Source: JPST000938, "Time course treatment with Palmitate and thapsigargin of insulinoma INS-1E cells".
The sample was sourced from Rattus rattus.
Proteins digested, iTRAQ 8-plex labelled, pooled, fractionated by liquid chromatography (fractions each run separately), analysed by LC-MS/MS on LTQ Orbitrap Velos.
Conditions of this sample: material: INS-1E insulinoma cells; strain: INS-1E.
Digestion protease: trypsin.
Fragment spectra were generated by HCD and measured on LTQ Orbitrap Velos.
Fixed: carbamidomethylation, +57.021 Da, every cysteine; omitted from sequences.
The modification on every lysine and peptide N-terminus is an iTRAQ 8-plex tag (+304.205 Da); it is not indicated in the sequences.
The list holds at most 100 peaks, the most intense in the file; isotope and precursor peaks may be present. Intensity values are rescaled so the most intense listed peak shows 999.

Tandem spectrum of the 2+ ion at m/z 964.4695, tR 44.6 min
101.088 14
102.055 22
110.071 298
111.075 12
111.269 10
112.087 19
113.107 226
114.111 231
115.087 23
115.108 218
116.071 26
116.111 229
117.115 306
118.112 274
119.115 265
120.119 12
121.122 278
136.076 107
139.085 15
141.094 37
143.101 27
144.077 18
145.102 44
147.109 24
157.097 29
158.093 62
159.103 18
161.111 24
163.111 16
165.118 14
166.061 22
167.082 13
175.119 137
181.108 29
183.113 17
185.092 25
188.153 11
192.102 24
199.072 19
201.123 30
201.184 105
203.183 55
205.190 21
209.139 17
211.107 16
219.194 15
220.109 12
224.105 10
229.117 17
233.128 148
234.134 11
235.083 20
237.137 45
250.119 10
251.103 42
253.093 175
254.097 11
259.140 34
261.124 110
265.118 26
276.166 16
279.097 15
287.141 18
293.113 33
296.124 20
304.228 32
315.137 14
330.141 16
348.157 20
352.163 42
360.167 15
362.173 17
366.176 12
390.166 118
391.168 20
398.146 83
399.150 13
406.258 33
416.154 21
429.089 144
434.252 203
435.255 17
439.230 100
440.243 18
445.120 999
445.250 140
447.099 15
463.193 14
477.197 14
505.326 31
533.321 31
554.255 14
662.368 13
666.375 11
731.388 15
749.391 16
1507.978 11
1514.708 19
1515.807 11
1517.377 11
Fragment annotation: 175.119 y1; 276.166 y2; 439.230 y3; 554.255 y4; 434.252 b1; 533.321 b2; 662.368 b3; 749.391 b4; 158.093 y1-NH3; 259.140 y2-NH3; 731.388 b4-H2O; 406.258 a1; 505.326 a2; 330.141 internal-SPY-H2O; 348.157 internal-SPY; 352.163 internal-VHD; 366.176 internal-EVH; 390.166 internal-PYE; 416.154 internal-HDY; 477.197 internal-ESPY; 102.055 imm(E); 110.071 imm(H); 112.087 imm(R-NH3); 136.076 imm(Y); 113.107 tag reporter; 114.111 tag reporter; 115.108 tag reporter; 116.111 tag reporter; 117.115 tag reporter; 118.112 tag reporter; 119.115 tag reporter; 120.119 tag reporter; 121.122 tag reporter; 111.075 imm(H) isotope; 391.168 internal-PYE isotope; 435.255 b1 isotope
Proposed peptide: EVESPYEVHDYTR (confidence 0.99)
Mods: only the fixed ones | Molecular formula: C78[13C]7H126N21[15N]O29 | Calculated mass: 1926.9266 Da | Precursor mass error: -1.1 ppm | Backbone bonds with an ion: 8 of 12 | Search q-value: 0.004 | Measured neutral mass: 1926.924 Da | Order taken from the database: P5-H9